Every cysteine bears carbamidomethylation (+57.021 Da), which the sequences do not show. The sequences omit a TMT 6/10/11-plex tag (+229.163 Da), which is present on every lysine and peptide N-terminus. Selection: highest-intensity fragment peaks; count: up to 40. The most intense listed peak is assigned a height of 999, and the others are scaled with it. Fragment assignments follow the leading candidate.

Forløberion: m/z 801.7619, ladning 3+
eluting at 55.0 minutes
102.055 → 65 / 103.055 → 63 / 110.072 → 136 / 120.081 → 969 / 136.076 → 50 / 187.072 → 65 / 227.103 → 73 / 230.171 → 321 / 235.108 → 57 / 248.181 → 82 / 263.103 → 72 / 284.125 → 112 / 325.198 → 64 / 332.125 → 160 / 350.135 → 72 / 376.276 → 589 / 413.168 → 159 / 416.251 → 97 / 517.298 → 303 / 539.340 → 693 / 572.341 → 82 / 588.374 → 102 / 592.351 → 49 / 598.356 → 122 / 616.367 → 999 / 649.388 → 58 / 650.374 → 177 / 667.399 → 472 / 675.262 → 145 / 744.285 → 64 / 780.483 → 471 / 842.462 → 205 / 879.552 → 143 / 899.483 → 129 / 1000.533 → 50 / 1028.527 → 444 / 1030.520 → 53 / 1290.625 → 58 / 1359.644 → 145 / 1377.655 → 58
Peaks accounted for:
y(1): 376.276
y(2): 539.340
y(3): 667.399
y(4): 780.483
y(5): 879.552
b(1): 416.251
b(2): 517.298
b(3): 616.367
b(5): 842.462
b(6): 899.483
b(7): 1028.527
b(9): 1290.625
b(10): 1377.655
y(3)-18: 649.388
y(3)-17: 650.374
b(3)-18: 598.356
b(10)-18: 1359.644
a(3): 588.374
a(7): 1000.533
EG internal: 187.072
PE internal: 227.103
SF internal: 235.108
FD internal: 263.103
PEG internal: 284.125
FDS-18 internal: 332.125
FDS internal: 350.135
PEGE internal: 413.168
PEGEFD internal: 675.262
imm(E): 102.055
imm(F): 120.081
imm(Y): 136.076
cleaved tag: 230.171
Top hit: WTVPEGEFDSFVIQYK (high, 99%)
Modifications: only the fixed ones
Molecular formula: C109[13C]8H169N21[15N]2O31
Mass error: +3.1 ppm
Intensity explained: 93%
Bond coverage: 13 of 15
Measured neutral mass: 2402.264 Da

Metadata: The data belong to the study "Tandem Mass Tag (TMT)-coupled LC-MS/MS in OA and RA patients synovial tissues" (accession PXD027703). Sample from Homo sapiens. Proteolytic enzyme: trypsin. The spectra come from Q Exactive, and fragmentation was by HCD.